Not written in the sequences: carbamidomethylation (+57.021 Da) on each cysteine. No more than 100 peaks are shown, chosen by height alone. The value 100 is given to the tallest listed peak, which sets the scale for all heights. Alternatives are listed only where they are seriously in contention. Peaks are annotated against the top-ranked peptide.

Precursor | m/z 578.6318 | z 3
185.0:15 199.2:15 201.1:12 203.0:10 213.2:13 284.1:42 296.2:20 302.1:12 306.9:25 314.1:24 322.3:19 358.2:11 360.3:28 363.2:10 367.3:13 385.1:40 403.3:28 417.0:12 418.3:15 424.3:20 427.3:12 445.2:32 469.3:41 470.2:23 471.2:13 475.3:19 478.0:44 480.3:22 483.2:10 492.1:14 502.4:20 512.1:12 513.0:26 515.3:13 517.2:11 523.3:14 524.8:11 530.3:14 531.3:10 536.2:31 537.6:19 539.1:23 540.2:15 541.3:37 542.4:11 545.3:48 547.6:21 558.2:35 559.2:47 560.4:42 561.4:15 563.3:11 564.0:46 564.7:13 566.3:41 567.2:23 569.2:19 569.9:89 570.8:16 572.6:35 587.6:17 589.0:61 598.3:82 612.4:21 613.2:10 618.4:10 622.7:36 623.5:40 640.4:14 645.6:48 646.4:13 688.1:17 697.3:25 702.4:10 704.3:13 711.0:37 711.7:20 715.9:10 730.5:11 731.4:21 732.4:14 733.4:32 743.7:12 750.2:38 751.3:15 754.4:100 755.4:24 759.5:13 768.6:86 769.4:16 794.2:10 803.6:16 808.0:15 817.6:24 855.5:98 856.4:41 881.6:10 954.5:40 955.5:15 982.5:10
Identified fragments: 360.3 (y3+ +GRK) | 475.3 (y4+ +D) | 612.4 (y5+ +H) | 881.6 (y8+ +IGV) | 982.5 (y9+ +T) | 589.0 (y11++ +GH) | 645.6 (y12++ +I) | 711.0 (y13++ +M) | 545.3 (y15+++ +PD) | 199.2 (b2+ +TP) | 314.1 (b3+ +D) | 445.2 (b4+ +M) | 558.2 (b5+ +I) | 512.1 (b10++) | 688.1 (b13++ +VHD) | 478.0 (b14+++ +G) | 427.3 (b8++ or b4-H2O+) | 768.6 (y14++ or y7+) | 572.6 (prec-H2O+++)
Interpretation: TPDMIGHTIGVHDGRK
Probability: 0.99
Formula: C73H120N24O23S
Monoisotopic mass: 1732.8679 Da
Explained intensity: 24%
Backbone bonds with an ion: 12 of 15
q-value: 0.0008
Species: Cutibacterium granulosum

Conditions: The analysed material came from Cutibacterium granulosum DSM 20700. Cleaved with trypsin. The fragmentation method was CID, and the measurements were made on Orbitrap Fusion Lumos. Fragment masses are of low resolution, good to about 0.5 m/z.